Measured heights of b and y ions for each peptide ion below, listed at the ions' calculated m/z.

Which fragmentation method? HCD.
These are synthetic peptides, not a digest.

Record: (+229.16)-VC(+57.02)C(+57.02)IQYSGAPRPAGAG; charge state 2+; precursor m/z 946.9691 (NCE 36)
	mz:1564.699; rel_int:84; id:y15
	mz:1404.669; rel_int:32; id:y14
	mz:1268.596; rel_int:85; id:b9
	mz:1244.638; rel_int:53; id:y13
	mz:1197.559; rel_int:48; id:b8
	mz:1140.538; rel_int:19; id:b7
	mz:1131.554; rel_int:65; id:y12
	mz:1053.506; rel_int:38; id:b6
	mz:1003.496; rel_int:57; id:y11
	mz:890.443; rel_int:100; id:b5
	mz:840.432; rel_int:83; id:y10
	mz:762.384; rel_int:37; id:b4
	mz:761.379; rel_int:93; id:b11++
	mz:753.400; rel_int:30; id:y9
	mz:696.379; rel_int:32; id:y8
	mz:649.300; rel_int:52; id:b3
	mz:625.342; rel_int:58; id:y7
	mz:489.269; rel_int:30; id:b2
	mz:372.188; rel_int:77; id:y5
	mz:329.239; rel_int:75; id:b1

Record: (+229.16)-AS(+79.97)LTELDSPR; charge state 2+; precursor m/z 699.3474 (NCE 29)
	mz:1039.491; rel_int:14; id:b7
	mz:930.489; rel_int:13; id:y8
	mz:924.464; rel_int:2; id:b6
	mz:817.405; rel_int:8; id:y7
	mz:811.380; rel_int:3; id:b5
	mz:716.357; rel_int:5; id:y6
	mz:682.337; rel_int:2; id:b4
	mz:587.315; rel_int:12; id:y5
	mz:581.290; rel_int:2; id:b3
	mz:474.231; rel_int:4; id:y4
	mz:468.206; rel_int:8; id:b2
	mz:359.204; rel_int:100; id:y3
	mz:301.207; rel_int:15; id:b1
	mz:272.172; rel_int:12; id:y2
	mz:175.119; rel_int:10; id:y1

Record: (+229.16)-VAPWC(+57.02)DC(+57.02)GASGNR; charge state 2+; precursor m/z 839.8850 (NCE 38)
	mz:1504.651; rel_int:3; id:b12
	mz:1350.531; rel_int:17; id:y12
	mz:1279.494; rel_int:32; id:y11
	mz:1246.555; rel_int:2; id:b9
	mz:1182.442; rel_int:7; id:y10
	mz:1175.518; rel_int:3; id:b8
	mz:996.362; rel_int:12; id:y9
	mz:958.465; rel_int:15; id:b6
	mz:843.438; rel_int:4; id:b5
	mz:836.332; rel_int:11; id:y8
	mz:721.305; rel_int:83; id:y7
	mz:683.408; rel_int:8; id:b4
	mz:640.251; rel_int:4; id:y11++
	mz:561.274; rel_int:10; id:y6
	mz:504.252; rel_int:4; id:y5
	mz:497.328; rel_int:4; id:b3
	mz:433.215; rel_int:6; id:y4
	mz:400.276; rel_int:79; id:b2
	mz:346.183; rel_int:6; id:y3
	mz:329.239; rel_int:100; id:b1
	mz:289.162; rel_int:3; id:y2
	mz:175.119; rel_int:24; id:y1

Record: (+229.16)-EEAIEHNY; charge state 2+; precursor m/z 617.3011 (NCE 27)
	mz:938.478; rel_int:21; id:b6
	mz:801.419; rel_int:100; id:b5
	mz:672.377; rel_int:26; id:b4
	mz:562.226; rel_int:3; id:y4
	mz:559.292; rel_int:15; id:b3
	mz:526.764; rel_int:79; id:b7++
	mz:488.255; rel_int:4; id:b2
	mz:469.743; rel_int:68; id:b6++
	mz:433.183; rel_int:16; id:y3
	mz:359.213; rel_int:1; id:b1
	mz:296.124; rel_int:10; id:y2
	mz:182.081; rel_int:3; id:y1

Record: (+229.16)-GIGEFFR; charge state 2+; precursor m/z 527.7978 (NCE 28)
	mz:880.477; rel_int:27; id:b6
	mz:768.404; rel_int:3; id:y6
	mz:733.408; rel_int:47; id:b5
	mz:655.320; rel_int:8; id:y5
	mz:586.340; rel_int:76; id:b4
	mz:469.256; rel_int:60; id:y3
	mz:457.297; rel_int:6; id:b3
	mz:400.276; rel_int:11; id:b2
	mz:322.187; rel_int:6; id:y2
	mz:287.192; rel_int:11; id:b1
	mz:175.119; rel_int:100; id:y1

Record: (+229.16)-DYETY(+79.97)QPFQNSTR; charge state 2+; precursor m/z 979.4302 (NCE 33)
	mz:1783.741; rel_int:5; id:b12
	mz:1613.663; rel_int:12; id:y12
	mz:1595.662; rel_int:3; id:b10
	mz:1481.619; rel_int:3; id:b9
	mz:1450.600; rel_int:3; id:y11
	mz:1353.560; rel_int:10; id:b8
	mz:1321.557; rel_int:12; id:y10
	mz:1220.510; rel_int:7; id:y9
	mz:1206.492; rel_int:2; id:b7
	mz:1109.439; rel_int:46; id:b6
	mz:981.380; rel_int:18; id:b5
	mz:977.480; rel_int:18; id:y8
	mz:849.421; rel_int:58; id:y7
	mz:752.369; rel_int:5; id:y6
	mz:738.351; rel_int:22; id:b4
	mz:637.303; rel_int:51; id:b3
	mz:605.300; rel_int:25; id:y5
	mz:508.260; rel_int:32; id:b2
	mz:477.242; rel_int:21; id:y4
	mz:363.199; rel_int:18; id:y3
	mz:345.197; rel_int:100; id:b1
	mz:276.167; rel_int:14; id:y2
	mz:175.119; rel_int:31; id:y1

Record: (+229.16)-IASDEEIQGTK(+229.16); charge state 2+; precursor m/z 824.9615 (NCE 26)
	mz:1306.669; rel_int:65; id:y10
	mz:1273.647; rel_int:14; id:b10
	mz:1235.632; rel_int:32; id:y9
	mz:1172.600; rel_int:9; id:b9
	mz:1148.600; rel_int:16; id:y8
	mz:1115.578; rel_int:38; id:b8
	mz:1033.573; rel_int:80; id:y7
	mz:987.520; rel_int:41; id:b7
	mz:904.530; rel_int:26; id:y6
	mz:874.436; rel_int:51; id:b6
	mz:775.488; rel_int:39; id:y5
	mz:745.393; rel_int:27; id:b5
	mz:662.403; rel_int:53; id:y4
	mz:616.350; rel_int:100; id:b4
	mz:534.345; rel_int:59; id:y3
	mz:501.323; rel_int:21; id:b3
	mz:477.323; rel_int:14; id:y2
	mz:414.291; rel_int:53; id:b2
	mz:376.276; rel_int:38; id:y1
	mz:343.254; rel_int:93; id:b1

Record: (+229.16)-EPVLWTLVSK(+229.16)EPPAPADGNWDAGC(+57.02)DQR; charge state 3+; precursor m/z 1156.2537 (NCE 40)
	mz:1726.724; rel_int:9; id:y16
	mz:1629.671; rel_int:5; id:y15
	mz:1532.618; rel_int:3; id:y14
	mz:1461.581; rel_int:12; id:y13
	mz:1364.528; rel_int:3; id:y12
	mz:1293.491; rel_int:5; id:y11
	mz:1254.729; rel_int:6; id:b9
	mz:1178.464; rel_int:55; id:y10
	mz:1167.698; rel_int:11; id:b8
	mz:1121.443; rel_int:2; id:y9
	mz:1068.629; rel_int:16; id:b7
	mz:1007.400; rel_int:6; id:y8
	mz:1003.590; rel_int:1; id:b14++
	mz:955.545; rel_int:20; id:b6
	mz:919.545; rel_int:5; id:b12++
	mz:871.019; rel_int:15; id:b11++
	mz:863.866; rel_int:6; id:y16++
	mz:854.497; rel_int:19; id:b5
	mz:821.321; rel_int:7; id:y7
	mz:806.497; rel_int:8; id:b10++
	mz:731.294; rel_int:4; id:y13++
	mz:706.294; rel_int:74; id:y6
	mz:668.418; rel_int:45; id:b4
	mz:635.257; rel_int:7; id:y5
	mz:578.235; rel_int:2; id:y4
	mz:555.334; rel_int:41; id:b3
	mz:456.266; rel_int:22; id:b2
	mz:418.204; rel_int:2; id:y3
	mz:359.213; rel_int:85; id:b1
	mz:303.178; rel_int:100; id:y2
	mz:175.119; rel_int:14; id:y1

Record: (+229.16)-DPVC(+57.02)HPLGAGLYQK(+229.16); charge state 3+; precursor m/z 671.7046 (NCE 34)
	mz:1175.699; rel_int:18; id:y9
	mz:1078.646; rel_int:12; id:y8
	mz:965.562; rel_int:57; id:y7
	mz:908.540; rel_int:18; id:y6
	mz:838.408; rel_int:58; id:b5
	mz:837.503; rel_int:46; id:y5
	mz:834.958; rel_int:9; id:y13++
	mz:819.419; rel_int:2; id:b13++
	mz:780.482; rel_int:16; id:y4
	mz:755.390; rel_int:5; id:b12++
	mz:736.898; rel_int:2; id:y11++
	mz:701.349; rel_int:100; id:b4
	mz:673.858; rel_int:15; id:b11++
	mz:667.398; rel_int:71; id:y3
	mz:656.882; rel_int:3; id:y10++
	mz:617.316; rel_int:44; id:b10++
	mz:588.805; rel_int:20; id:b9++
	mz:588.353; rel_int:37; id:y9++
	mz:553.287; rel_int:42; id:b8++
	mz:541.318; rel_int:38; id:b3
	mz:539.827; rel_int:3; id:y8++
	mz:524.776; rel_int:32; id:b7++
	mz:504.334; rel_int:51; id:y2
	mz:483.285; rel_int:2; id:y7++
	mz:468.234; rel_int:17; id:b6++
	mz:442.250; rel_int:6; id:b2
	mz:419.708; rel_int:95; id:b5++
	mz:376.276; rel_int:43; id:y1
	mz:345.197; rel_int:50; id:b1
	mz:334.202; rel_int:2; id:y3++

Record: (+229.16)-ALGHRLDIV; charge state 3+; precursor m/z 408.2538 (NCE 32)
	mz:553.338; rel_int:4; id:b8++
	mz:496.796; rel_int:100; id:b7++
	mz:471.313; rel_int:5; id:b3
	mz:439.282; rel_int:1; id:b6++
	mz:414.291; rel_int:2; id:b2
	mz:382.740; rel_int:5; id:b5++
	mz:301.207; rel_int:5; id:b1
	mz:118.086; rel_int:8; id:y1

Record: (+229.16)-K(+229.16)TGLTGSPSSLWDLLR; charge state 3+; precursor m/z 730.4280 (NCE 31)
	mz:1331.695; rel_int:17; id:y12
	mz:1230.648; rel_int:24; id:y11
	mz:1173.626; rel_int:10; id:y10
	mz:1103.682; rel_int:16; id:b7
	mz:1086.594; rel_int:56; id:y9
	mz:1008.083; rel_int:16; id:b15++
	mz:989.541; rel_int:20; id:y8
	mz:951.540; rel_int:18; id:b14++
	mz:902.509; rel_int:11; id:y7
	mz:894.998; rel_int:100; id:b13++
	mz:744.445; rel_int:35; id:b11++
	mz:687.903; rel_int:32; id:b10++
	mz:644.387; rel_int:10; id:b9++
	mz:552.345; rel_int:89; id:b7++
	mz:508.829; rel_int:20; id:b6++
	mz:480.318; rel_int:44; id:b5++
	mz:429.794; rel_int:35; id:b4++
	mz:401.287; rel_int:56; id:y3
	mz:373.252; rel_int:4; id:b3++
	mz:344.742; rel_int:9; id:b2++
	mz:294.218; rel_int:5; id:b1++
	mz:288.203; rel_int:8; id:y2
	mz:175.119; rel_int:40; id:y1

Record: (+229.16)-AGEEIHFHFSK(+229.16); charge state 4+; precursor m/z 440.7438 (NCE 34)
	mz:1013.525; rel_int:8; id:b7
	mz:894.503; rel_int:6; id:y5
	mz:866.457; rel_int:10; id:b6
	mz:747.435; rel_int:19; id:y4
	mz:729.398; rel_int:28; id:b5
	mz:616.314; rel_int:55; id:b4
	mz:610.376; rel_int:39; id:y3
	mz:575.796; rel_int:12; id:b8++
	mz:572.827; rel_int:5; id:y7++
	mz:516.285; rel_int:17; id:y6++
	mz:507.266; rel_int:18; id:b7++
	mz:487.271; rel_int:46; id:b3
	mz:463.308; rel_int:100; id:y2
	mz:447.755; rel_int:10; id:y5++
	mz:433.732; rel_int:37; id:b6++
	mz:433.222; rel_int:4; id:b9+++
	mz:384.200; rel_int:3; id:b8+++
	mz:382.220; rel_int:4; id:y7+++
	mz:376.276; rel_int:50; id:y1
	mz:374.221; rel_int:13; id:y4++
	mz:358.229; rel_int:20; id:b2
	mz:344.526; rel_int:12; id:y6+++
	mz:305.692; rel_int:4; id:y3++
	mz:301.207; rel_int:6; id:b1
	mz:120.081; rel_int:83; id:imm(F)

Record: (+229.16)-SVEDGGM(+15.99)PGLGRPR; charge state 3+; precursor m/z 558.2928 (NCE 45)
	mz:921.419; rel_int:2; id:b7
	mz:774.383; rel_int:100; id:b6
	mz:752.453; rel_int:27; id:y7
	mz:717.362; rel_int:39; id:b5
	mz:660.340; rel_int:58; id:b4
	mz:655.400; rel_int:17; id:y6
	mz:598.378; rel_int:6; id:y5
	mz:545.313; rel_int:51; id:b3
	mz:507.269; rel_int:1; id:y10++
	mz:485.294; rel_int:13; id:y4
	mz:428.273; rel_int:2; id:y3
	mz:416.271; rel_int:52; id:b2
	mz:376.730; rel_int:57; id:y7++
	mz:328.204; rel_int:6; id:y6++
	mz:317.202; rel_int:38; id:b1
	mz:299.693; rel_int:5; id:y5++
	mz:272.172; rel_int:38; id:y2
	mz:243.151; rel_int:4; id:y4++
	mz:175.119; rel_int:27; id:y1